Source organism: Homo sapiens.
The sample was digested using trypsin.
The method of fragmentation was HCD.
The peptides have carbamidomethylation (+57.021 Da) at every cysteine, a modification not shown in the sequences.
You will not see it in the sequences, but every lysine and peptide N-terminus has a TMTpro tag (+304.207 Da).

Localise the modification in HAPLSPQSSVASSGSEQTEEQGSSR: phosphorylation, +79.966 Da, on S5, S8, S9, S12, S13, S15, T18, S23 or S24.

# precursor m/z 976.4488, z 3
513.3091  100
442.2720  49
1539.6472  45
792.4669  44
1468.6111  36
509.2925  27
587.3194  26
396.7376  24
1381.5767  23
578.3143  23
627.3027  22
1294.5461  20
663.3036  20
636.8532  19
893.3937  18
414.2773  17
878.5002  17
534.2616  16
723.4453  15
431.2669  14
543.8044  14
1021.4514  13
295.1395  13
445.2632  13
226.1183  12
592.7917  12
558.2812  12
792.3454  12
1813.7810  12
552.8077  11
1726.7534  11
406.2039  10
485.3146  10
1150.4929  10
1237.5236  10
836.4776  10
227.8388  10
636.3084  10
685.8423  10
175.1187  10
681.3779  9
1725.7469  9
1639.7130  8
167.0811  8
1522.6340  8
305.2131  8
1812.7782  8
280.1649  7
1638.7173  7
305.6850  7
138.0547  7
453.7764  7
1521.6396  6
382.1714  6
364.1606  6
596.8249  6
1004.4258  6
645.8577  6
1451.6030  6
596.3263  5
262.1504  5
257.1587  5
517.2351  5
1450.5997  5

The modification is placed on S5, which gives HAPLS[+79.9663]PQSSVASSGSEQTEEQGSSR. S5 accounts for b7++ at 558.2812 and y18 at 1812.7782, which S8 cannot do. Agreement with b7++ at 558.2812, y17 at 1725.7469 and y18 at 1812.7782 is found for S5 but not for S9. A modification at S5 accounts for b7++ at 558.2812, y14 at 1468.6111 and y15 at 1539.6472, whereas one at S12 does not.

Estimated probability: 99%
Explained peaks: y1 at 175.1187, int. PQ at 226.1183, b2++ at 257.1587, y2 at 262.1504, intact tag at 305.2131, b3++ at 305.6850, b5-H3PO4++ at 396.7376, y4 at 406.2039, a1 at 414.2773, b1 at 442.2720, b6-H3PO4++ at 445.2632, a2 at 485.3146, b7-H3PO4++ at 509.2925, b2 at 513.3091, y5-NH3 at 517.2351, y5 at 534.2616, b8-H3PO4++ at 552.8077, b7++ at 558.2812, b8-H2O++ at 592.7917, b9-H3PO4++ at 596.3263, b9-H3PO4++ M+1 at 596.8249, b9-H2O++ at 636.3084, b10-H3PO4++ at 645.8577, y6 at 663.3036, b11-H3PO4++ at 681.3779, b10-H2O++ at 685.8423, b4 at 723.4453, y7 at 792.3454, b5-H3PO4 at 792.4669, y8 at 893.3937, y9-NH3 at 1004.4258, y9 at 1021.4514, y10 at 1150.4929, y11 at 1237.5236, y12 at 1294.5461, y13 at 1381.5767, y14-H2O at 1450.5997, y14-H2O M+1 at 1451.6030, y14 at 1468.6111, y15-H2O at 1521.6396, y15-NH3 at 1522.6340, y15 at 1539.6472, y16 at 1638.7173, y16 M+1 at 1639.7130, y17 at 1725.7469, y17 M+1 at 1726.7534, y18 at 1812.7782, y18 M+1 at 1813.7810